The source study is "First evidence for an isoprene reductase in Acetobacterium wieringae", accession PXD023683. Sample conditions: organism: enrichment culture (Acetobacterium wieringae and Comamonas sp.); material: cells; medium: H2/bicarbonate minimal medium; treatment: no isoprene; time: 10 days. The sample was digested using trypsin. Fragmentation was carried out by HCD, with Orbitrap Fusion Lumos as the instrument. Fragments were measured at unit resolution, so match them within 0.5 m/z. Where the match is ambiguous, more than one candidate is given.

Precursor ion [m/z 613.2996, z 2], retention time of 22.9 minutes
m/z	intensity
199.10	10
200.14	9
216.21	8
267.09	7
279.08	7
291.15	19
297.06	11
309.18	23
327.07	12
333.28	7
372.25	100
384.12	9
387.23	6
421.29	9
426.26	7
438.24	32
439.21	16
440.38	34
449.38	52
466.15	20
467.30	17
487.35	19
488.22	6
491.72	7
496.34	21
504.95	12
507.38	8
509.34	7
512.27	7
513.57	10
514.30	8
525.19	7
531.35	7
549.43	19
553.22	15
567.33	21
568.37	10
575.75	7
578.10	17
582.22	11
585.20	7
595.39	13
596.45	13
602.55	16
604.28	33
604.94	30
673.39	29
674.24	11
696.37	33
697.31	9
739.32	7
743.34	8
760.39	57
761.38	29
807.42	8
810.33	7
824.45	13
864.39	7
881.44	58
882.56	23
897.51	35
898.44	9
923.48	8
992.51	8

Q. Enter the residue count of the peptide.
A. 13 amino acid residues.

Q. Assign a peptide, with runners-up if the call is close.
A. AGAEHSADALAGR - confident, 99%

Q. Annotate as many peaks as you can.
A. b3 (200.14), a5 (438.24), y9-H2O(2+) (440.38), y9(2+) (449.38), b5 (466.15), y5 (487.35), y5 isotope (488.22), a6 (525.19), y11(2+) (549.43), b6 (553.22), y12(2+) (578.10), p-H2O(2+) (604.28), y7 (673.39), y7 isotope (674.24), b8 (739.32), y8-NH3 (743.34), y8 (760.39), y8 isotope (761.38), b9 (810.33), y9 (897.51), y9 isotope (898.44), b10 (923.48)

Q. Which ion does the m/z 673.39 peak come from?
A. The ion y7 gives the peak at m/z 673.39; it corresponds to the last 7 residues (ADALAGR), charge 1+.

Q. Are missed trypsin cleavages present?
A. The peptide contains none.